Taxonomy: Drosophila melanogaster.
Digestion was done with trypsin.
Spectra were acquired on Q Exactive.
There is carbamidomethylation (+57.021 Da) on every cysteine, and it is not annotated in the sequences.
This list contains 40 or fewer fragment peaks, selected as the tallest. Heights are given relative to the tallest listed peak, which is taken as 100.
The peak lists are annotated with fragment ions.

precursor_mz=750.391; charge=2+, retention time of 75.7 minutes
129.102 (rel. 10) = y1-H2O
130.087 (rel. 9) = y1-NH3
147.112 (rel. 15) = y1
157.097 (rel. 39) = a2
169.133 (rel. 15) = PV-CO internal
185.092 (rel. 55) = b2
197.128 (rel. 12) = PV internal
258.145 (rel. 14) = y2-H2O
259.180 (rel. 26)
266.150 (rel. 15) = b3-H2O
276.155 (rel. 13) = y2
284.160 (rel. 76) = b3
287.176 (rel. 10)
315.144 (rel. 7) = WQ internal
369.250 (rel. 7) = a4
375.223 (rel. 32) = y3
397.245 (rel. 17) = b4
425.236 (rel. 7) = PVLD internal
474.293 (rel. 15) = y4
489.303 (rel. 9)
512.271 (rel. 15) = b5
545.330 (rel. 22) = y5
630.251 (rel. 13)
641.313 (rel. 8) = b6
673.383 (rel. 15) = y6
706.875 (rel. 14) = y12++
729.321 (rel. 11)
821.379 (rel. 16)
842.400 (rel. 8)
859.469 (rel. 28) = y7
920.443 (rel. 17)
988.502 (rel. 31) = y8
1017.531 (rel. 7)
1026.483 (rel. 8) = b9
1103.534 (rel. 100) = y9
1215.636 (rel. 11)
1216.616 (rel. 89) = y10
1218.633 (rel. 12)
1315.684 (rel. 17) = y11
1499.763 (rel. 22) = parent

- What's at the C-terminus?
  Residue: lysine (K).

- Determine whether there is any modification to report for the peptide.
  None.

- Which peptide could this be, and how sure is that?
  1. SPVLDEWQAVVEK (confidence 99%)

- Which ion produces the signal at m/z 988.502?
  At m/z 988.502 the ion is y8, which denotes the last 8 residues (EWQAVVEK), charge 1+.

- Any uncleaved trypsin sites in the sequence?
  No missed cleavages.

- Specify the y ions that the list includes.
  y1, y2, y3, y4, y5, y6, y7, y8, y9, y10, y11 and y12.